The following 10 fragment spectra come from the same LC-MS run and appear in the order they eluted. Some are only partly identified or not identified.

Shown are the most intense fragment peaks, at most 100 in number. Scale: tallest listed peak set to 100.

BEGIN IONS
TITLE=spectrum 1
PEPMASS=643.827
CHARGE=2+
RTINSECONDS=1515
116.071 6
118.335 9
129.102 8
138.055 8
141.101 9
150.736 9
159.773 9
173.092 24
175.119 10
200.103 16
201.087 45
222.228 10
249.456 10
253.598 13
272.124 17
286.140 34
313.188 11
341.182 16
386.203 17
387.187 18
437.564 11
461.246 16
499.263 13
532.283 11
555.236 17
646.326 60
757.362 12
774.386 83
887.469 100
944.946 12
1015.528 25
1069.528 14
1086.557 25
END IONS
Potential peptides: {"AEAQLQNASAQR": "99%"}
Modified residues: none | Chemical formula: C51H87N19O20 | Bond coverage: 8 of 11 | Precursor neutral mass: 1285.639 Da
Identified fragments: a2 (173.092), y1 (175.119), int AQ (200.103), b2 (201.087), b3 (272.124), int AQL (313.188), y4 (461.246), y9-H2O(2+) (499.263), y5 (532.283), y6 (646.326), y7-NH3 (757.362), y7 (774.386), y8 (887.469), y9 (1015.528), y10 (1086.557)

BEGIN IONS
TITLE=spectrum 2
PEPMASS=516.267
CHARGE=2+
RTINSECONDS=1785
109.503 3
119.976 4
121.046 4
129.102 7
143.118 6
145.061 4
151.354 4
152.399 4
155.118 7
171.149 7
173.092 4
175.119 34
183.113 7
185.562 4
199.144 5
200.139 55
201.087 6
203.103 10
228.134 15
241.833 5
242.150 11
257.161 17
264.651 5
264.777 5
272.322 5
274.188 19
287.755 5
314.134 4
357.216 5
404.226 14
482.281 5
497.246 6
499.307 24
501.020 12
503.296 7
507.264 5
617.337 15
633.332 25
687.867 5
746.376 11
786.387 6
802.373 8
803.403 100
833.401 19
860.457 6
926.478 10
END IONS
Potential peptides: {"NIGENVSAAR selected as M+1": "99%"}
Modified residues: none | Chemical formula: C41H71N15O16 | Bond coverage: 6 of 9 | Precursor neutral mass: 1030.519 Da (M+1 peak)
Identified fragments: y1 (175.119), a2 (200.139), b2 (228.134), a3 (257.161), y4 (404.226), y5 (503.296), y6 (617.337), y7 (746.376), y8 (803.403)

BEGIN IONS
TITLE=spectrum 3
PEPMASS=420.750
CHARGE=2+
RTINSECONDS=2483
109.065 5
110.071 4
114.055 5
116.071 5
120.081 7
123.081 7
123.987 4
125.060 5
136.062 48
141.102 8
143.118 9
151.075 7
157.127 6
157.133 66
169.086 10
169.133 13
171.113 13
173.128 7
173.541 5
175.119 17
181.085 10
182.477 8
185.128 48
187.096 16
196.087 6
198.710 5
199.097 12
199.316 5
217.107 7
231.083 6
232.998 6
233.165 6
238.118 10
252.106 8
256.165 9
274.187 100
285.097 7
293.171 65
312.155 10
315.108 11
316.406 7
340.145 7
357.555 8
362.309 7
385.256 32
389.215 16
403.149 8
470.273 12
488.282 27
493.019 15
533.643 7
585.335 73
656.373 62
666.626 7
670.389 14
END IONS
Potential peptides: {"ALAPVDVR": "99%"}
Modified residues: none | Chemical formula: C37H65N11O11 | Bond coverage: 6 of 7 | Precursor neutral mass: 839.485 Da
Identified fragments: a2 (157.133), y1 (175.119), b2 (185.128), b3 (256.165), y2 (274.187), y5(2+) (293.171), int PVD (312.155), y3 (389.215), y4-H2O (470.273), y4 (488.282), y5 (585.335), y6 (656.373)

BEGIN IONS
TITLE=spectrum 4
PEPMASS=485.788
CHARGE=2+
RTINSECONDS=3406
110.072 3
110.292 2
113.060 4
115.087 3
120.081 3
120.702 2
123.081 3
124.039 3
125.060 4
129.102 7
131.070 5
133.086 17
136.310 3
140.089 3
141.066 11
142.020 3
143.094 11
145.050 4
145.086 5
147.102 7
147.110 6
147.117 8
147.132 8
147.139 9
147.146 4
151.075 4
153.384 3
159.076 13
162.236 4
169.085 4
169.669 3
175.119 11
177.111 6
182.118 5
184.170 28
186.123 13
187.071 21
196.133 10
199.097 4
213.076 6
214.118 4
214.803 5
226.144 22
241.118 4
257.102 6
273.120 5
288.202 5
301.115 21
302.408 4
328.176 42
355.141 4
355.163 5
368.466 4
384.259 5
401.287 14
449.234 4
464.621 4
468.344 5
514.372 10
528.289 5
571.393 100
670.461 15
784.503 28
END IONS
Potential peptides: {"GENVGILLR": "99%"}
Modified residues: none | Chemical formula: C42H75N13O13 | Bond coverage: 7 of 8 | Precursor neutral mass: 969.561 Da
Identified fragments: a2 (159.076), y1 (175.119), int NV-CO (186.123), b2 (187.071), int NV (214.118), a3 (273.120), y2 (288.202), b3 (301.115), y3-NH3 (384.259), y3 (401.287), y4 (514.372), y5 (571.393), y6 (670.461), y7 (784.503)

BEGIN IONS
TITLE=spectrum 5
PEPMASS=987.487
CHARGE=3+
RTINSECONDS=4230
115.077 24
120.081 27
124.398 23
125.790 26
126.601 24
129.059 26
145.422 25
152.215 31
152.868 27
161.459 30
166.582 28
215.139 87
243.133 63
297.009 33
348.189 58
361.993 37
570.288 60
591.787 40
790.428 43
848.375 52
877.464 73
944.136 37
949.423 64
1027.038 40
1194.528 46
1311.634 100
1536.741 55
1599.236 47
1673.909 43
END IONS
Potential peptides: {"EIVSSATPKDTQYDIGFTESTLLDGSGK selected as M+1": "60%", "anything else": "40%"}
Precursor neutral mass: 2959.439 Da (M+1 peak)
Identified fragments: immonium F (120.081), a2 (215.139), b2 (243.133), y4 (348.189), int PKDTQ (570.288), y8 (790.428), y9 (877.464), y27(3+) (944.136), y13 (1311.634)

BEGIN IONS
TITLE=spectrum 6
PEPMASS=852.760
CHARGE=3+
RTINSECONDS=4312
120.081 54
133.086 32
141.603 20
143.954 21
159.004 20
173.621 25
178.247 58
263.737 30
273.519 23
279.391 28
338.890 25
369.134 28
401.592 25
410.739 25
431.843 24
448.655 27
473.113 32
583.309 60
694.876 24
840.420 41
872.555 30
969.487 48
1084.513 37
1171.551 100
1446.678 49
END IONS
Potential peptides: {"IAAAVNDANVGIGAFSDGDTISYVSK selected as M+1": "60%", "anything else": "40%"}
Precursor neutral mass: 2555.258 Da (M+1 peak)
Identified fragments: immonium F (120.081), y5 (583.309), b9 (840.420), y9 (969.487), y10 (1084.513), y11 (1171.551), y14 (1446.678)

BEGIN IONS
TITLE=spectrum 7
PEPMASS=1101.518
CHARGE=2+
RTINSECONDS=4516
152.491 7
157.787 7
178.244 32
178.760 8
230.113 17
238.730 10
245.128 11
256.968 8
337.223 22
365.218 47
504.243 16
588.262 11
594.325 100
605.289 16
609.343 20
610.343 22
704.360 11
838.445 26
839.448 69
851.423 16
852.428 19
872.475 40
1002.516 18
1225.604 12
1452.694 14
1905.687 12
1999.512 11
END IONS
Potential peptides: {"VTDGTEFDLDASVFVTGENGK selected as M+1": "60%", "anything else": "40%"}
Precursor neutral mass: 2201.021 Da (M+1 peak)
Identified fragments: y5 (504.243), y6-NH3 (588.262), y6 (605.289), y7 (704.360), y8 (851.423), y8 isotope (852.428)

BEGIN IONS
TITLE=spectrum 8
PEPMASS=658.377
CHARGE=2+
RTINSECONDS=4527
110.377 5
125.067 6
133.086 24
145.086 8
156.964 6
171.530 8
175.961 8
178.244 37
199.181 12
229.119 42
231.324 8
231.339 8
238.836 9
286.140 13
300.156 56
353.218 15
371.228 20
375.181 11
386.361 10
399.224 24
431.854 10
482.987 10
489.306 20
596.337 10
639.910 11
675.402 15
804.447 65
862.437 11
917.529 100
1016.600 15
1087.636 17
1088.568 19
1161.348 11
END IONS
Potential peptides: {"LDAVIESVTGALK": "99%"}
Modified residues: none | Chemical formula: C58H102N14O20 | Bond coverage: 6 of 12 | Precursor neutral mass: 1314.739 Da
Identified fragments: b2 (229.119), int DAV (286.140), b3 (300.156), y4-NH3 (371.228), b4 (399.224), y5 (489.306), y7 (675.402), y8 (804.447), y9 (917.529), y10 (1016.600), y11 (1087.636)

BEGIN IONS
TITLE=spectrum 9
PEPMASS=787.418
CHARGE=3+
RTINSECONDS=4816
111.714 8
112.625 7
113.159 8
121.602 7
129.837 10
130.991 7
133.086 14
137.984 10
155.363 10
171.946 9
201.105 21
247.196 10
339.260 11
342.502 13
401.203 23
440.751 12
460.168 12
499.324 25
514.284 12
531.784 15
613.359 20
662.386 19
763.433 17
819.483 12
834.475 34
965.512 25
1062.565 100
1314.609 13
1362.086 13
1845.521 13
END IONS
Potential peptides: {"LASEIVIETDNLPMATYPAAIK": "90%"}
Modified residues: none | Chemical formula: C106H174N24O34S | Bond coverage: 9 of 21 | Precursor neutral mass: 2359.232 Da
Identified fragments: b4 (401.203), int ETDN (460.168), y5 (499.324), b5 (514.284), y10(2+) (531.784), b6 (613.359), y6 (662.386), y7 (763.433), y8 (834.475), y9 (965.512), y10 (1062.565)

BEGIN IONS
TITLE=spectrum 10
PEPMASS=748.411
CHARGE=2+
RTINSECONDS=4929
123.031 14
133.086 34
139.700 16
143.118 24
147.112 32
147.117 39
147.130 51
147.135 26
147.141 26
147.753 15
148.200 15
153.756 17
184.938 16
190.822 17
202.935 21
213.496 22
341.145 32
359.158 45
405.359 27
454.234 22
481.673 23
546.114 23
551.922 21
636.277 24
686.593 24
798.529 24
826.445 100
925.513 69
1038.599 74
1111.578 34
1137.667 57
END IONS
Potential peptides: {"GDSVVLVGFGTFAVK": "90%"}
Modified residues: none | Chemical formula: C70H110N16O20 | Bond coverage: 5 of 14 | Precursor neutral mass: 1494.807 Da
Identified fragments: y1 (147.112), b4-H2O (341.145), b4 (359.158), y8 (826.445), y9 (925.513), y10 (1038.599), y11 (1137.667)

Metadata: The proteins underwent trypsin digestion.